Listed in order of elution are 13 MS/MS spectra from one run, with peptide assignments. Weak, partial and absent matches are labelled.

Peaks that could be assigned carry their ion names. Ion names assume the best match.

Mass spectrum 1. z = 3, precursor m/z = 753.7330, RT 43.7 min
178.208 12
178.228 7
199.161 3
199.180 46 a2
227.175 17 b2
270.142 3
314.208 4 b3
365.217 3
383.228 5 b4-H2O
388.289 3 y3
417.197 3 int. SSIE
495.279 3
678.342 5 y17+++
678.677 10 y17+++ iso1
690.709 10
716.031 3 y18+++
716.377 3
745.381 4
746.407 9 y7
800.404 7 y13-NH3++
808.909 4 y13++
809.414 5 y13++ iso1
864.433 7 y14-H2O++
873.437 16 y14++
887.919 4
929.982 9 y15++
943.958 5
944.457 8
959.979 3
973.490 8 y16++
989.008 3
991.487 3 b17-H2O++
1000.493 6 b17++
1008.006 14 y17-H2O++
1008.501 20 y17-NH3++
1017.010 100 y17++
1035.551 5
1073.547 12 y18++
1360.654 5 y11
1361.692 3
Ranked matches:
- IISSIEQKEENK[GG]GGEDKLK: 85%
- IISSIEQK[GG]EENKGGEDKLK: 10%
Same sequence; the site is what is uncertain.

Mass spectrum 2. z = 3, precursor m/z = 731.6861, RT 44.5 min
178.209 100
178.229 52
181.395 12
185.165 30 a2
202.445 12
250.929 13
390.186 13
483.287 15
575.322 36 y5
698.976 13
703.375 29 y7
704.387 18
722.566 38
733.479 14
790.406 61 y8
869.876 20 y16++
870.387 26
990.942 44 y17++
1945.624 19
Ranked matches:
- IVK[GG]MNKSEDDESGAGELTR: 85%
- another sequence or form: 15%

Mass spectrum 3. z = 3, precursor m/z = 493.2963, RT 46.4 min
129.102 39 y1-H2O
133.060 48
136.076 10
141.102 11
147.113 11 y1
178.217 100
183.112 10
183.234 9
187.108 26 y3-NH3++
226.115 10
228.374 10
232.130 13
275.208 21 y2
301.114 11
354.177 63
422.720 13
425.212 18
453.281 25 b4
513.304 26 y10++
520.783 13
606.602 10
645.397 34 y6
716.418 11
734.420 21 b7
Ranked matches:
- KNPLPPSVGVVDKK: 90%

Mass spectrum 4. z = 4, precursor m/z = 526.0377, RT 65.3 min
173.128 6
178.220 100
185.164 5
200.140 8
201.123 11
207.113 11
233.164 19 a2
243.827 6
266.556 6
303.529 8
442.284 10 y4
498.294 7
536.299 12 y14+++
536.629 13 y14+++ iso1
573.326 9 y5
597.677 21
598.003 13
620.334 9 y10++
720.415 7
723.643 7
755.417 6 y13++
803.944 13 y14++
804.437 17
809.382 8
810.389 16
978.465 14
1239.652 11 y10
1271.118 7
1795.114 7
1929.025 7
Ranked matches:
- LFSFPAAKPK[GG]EPTMVAPR: 85%
- another sequence or form: 15%

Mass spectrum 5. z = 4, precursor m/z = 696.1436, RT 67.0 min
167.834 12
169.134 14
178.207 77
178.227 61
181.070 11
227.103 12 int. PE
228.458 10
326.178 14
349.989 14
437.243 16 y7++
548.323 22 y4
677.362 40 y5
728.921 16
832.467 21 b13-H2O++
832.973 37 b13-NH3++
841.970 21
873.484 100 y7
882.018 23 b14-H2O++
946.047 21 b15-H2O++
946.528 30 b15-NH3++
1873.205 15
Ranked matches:
- QHVQILK[GG]QRPLPEVQPVEIYPR: 60%
- another sequence or form: 40%

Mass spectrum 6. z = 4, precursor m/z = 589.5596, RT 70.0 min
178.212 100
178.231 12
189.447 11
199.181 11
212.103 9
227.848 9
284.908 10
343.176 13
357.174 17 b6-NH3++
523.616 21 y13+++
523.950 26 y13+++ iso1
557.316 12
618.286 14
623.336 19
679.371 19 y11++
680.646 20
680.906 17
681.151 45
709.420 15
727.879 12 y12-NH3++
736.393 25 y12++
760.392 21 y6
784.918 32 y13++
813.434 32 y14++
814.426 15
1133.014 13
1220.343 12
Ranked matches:
- STK[GG]ADIGPNLDQLKDDEILR: 90%

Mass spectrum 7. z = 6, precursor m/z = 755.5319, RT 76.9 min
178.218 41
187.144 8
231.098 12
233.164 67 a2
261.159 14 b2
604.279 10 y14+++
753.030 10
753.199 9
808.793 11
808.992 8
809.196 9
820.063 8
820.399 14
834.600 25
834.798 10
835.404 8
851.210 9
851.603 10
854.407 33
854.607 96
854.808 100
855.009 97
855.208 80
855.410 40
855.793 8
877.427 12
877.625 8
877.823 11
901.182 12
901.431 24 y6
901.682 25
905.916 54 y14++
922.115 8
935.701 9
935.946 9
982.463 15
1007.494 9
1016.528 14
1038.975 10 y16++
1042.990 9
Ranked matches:
- FITEIWHPNVDKNGDVC[Carbamidomethyl]ISILHEPGEDKYGYEK[GG]PEER: 45%
- FITEIWHPNVDKNGDVC[Carbamidomethyl]ISILHEPGEDK[GG]YGYEKPEER: 15%
- another sequence or form: 40%
Same sequence; the site is what is uncertain.

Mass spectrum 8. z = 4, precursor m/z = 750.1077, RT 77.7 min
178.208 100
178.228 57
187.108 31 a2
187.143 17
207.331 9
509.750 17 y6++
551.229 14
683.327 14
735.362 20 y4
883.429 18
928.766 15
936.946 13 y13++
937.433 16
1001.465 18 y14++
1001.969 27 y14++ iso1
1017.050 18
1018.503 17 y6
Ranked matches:
- DVPNETLQVEEDDRPELPWWK[GG]C[Carbamidomethyl]K: 55%
- another sequence or form: 45%

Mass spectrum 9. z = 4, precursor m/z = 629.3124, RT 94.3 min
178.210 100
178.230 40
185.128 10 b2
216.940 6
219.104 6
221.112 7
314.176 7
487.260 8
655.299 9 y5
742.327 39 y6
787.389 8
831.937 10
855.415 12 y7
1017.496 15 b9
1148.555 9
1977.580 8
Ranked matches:
- LAK[GG]AAFDDAIAELDTLSEESYK: 60%
- another sequence or form: 40%

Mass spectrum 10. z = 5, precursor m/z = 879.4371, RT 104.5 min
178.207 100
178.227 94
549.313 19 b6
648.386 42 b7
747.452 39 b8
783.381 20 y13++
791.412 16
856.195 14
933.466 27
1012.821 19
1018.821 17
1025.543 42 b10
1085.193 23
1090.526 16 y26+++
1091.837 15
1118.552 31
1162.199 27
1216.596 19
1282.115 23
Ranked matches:
- GAHGIIVVYDVTDQESFNNVK[GG]QWLQEIDRYASENVNK: 60%
- another sequence or form: 40%

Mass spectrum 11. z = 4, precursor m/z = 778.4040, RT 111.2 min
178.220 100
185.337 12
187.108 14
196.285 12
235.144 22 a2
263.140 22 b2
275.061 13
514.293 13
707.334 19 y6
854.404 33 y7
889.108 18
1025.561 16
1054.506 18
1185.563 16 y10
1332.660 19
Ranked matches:
- VYALPEDLVEVKPK[GG]MVMTVFAC[Carbamidomethyl]LMGR: 30%
- VYALPEDLVEVK[GG]PKMVMTVFAC[Carbamidomethyl]LMGR: 25%
- another sequence or form: 45%
Same sequence; the site is what is uncertain.

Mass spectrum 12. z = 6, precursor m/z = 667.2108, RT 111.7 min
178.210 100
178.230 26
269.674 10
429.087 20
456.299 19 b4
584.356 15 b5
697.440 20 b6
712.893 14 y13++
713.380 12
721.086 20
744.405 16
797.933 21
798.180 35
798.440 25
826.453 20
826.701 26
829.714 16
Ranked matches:
- RIVSQLLTLMDGLKQRAHVIVMAATNRPNSIDPALR: 60%
- another sequence or form: 40%

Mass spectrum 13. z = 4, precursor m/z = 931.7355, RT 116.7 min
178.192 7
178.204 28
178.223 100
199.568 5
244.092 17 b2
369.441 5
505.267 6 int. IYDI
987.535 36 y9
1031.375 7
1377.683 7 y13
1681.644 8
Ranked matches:
- DQIYDIFQK[GG]LNSNTQVVLLSATMPSDVLEVTK: 60%
- another sequence or form: 40%

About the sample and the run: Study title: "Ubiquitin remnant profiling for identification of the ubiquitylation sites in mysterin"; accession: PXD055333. The sample derives from Homo sapiens. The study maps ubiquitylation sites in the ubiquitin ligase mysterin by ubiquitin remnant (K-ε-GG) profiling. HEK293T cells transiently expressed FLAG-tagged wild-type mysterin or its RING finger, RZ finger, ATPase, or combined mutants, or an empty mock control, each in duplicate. Sample conditions: strain: HEK293T; material: cells; genotype: mysterin RING finger and RZ finger mutant (H4014N/H4509A) overexpression; extract: K-ε-GG ubiquitin remnant peptide enrichment. For digestion, trypsin was used. Measured on Orbitrap Fusion Lumos (HCD).